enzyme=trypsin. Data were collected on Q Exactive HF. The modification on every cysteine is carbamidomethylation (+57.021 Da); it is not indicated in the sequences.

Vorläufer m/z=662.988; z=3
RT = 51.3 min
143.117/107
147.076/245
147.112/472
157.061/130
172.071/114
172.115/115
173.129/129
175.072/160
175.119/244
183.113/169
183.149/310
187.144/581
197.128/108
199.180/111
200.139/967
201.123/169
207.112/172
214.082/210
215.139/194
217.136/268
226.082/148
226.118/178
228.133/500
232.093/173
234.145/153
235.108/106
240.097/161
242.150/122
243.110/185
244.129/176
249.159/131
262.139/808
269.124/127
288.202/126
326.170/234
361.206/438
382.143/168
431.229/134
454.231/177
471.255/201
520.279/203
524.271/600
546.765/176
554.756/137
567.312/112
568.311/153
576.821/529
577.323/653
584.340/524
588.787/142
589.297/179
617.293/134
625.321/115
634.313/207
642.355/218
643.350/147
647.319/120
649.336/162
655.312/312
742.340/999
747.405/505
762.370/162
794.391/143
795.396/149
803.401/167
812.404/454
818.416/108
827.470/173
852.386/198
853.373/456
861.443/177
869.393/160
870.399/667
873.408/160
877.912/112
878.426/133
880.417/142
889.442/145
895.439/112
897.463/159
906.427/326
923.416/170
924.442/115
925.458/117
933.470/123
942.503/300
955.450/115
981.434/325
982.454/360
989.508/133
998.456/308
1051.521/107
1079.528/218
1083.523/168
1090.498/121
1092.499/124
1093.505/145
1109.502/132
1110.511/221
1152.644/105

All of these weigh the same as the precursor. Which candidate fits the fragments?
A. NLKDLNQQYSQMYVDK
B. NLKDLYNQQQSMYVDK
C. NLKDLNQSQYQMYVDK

Option B: NLKDLYNQQQSMYVDK.

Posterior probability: 90%
Matched peaks: 147.112 -> y1 | 200.139 -> a2 | 228.133 -> b2 | 243.110 -> int(NQ) | 244.129 -> y2-H2O | 262.139 -> y2 | 361.206 -> y3 | 382.143 -> int(SMY) | 431.229 -> b7++ | 454.231 -> b4-NH3 | 471.255 -> b4 | 520.279 -> int(KDLY) | 524.271 -> y4 | 554.756 -> y9-H2O++ | 567.312 -> b5-NH3 | 584.340 -> b5 | 655.312 -> y5 | 742.340 -> y6 | 747.405 -> b6 | 852.386 -> y7-H2O | 853.373 -> y7-NH3 | 861.443 -> b7 | 870.399 -> y7 | 880.417 -> y14++ | 981.434 -> y8-NH3 | 989.508 -> b8 | 998.456 -> y8 | 1109.502 -> y9-NH3